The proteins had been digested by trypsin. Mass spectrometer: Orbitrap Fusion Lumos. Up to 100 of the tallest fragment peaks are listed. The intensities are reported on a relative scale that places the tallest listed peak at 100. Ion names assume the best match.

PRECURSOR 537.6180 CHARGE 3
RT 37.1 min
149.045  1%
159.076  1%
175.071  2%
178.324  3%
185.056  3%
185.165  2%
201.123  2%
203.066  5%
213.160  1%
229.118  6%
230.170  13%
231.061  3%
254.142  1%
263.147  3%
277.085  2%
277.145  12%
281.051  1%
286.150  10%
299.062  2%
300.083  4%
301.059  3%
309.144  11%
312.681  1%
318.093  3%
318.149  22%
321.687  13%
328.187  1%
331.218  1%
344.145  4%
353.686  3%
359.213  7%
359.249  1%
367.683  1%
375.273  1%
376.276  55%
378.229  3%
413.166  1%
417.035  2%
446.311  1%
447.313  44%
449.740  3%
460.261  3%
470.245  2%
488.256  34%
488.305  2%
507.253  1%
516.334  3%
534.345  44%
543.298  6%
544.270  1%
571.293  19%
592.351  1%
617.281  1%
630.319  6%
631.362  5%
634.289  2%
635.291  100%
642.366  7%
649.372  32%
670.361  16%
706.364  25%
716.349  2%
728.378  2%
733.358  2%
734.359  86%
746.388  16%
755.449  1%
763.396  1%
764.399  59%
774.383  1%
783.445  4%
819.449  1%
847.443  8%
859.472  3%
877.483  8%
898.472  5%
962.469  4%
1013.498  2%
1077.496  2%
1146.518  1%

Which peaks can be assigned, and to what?
int. SA 159.08, int. DS-28 175.07, int. DS-18 185.06, int. VL-28 185.17, int. LD-28 201.12, int. DS 203.07, int. VL 213.16, int. LD 229.12, tag ion 230.17, int. DD 231.06, int. EM(+15.99) 277.09, int. DDS-18 300.08, int. DDS 318.09, int. VLD 328.19, a1 331.22, int. LDD 344.15, b1 359.21, y1-17 359.25, y1 376.28, y2 447.31, a2 460.26, b2-18 470.25, b2 488.26, y3-18 516.33, y3 534.35, b3-64 571.29, b3-18 617.28, y4-18 631.36, b3 635.29, y4 649.37, b4-64 670.36, a4 706.36, b4-18 716.35, b4 734.36, y5-18 746.39, y5 764.40, b5-64 783.45, a5 819.45, b5 847.44, y6-18 859.47, y6 877.48, b6-64 898.47, b6 962.47, b7-64 1013.50, b7 1077.50, b8-18 1146.52

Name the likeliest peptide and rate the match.
(+229.16)-EEM(+15.99)VLDDSAK(+229.16)
Match confidence: confident, 99%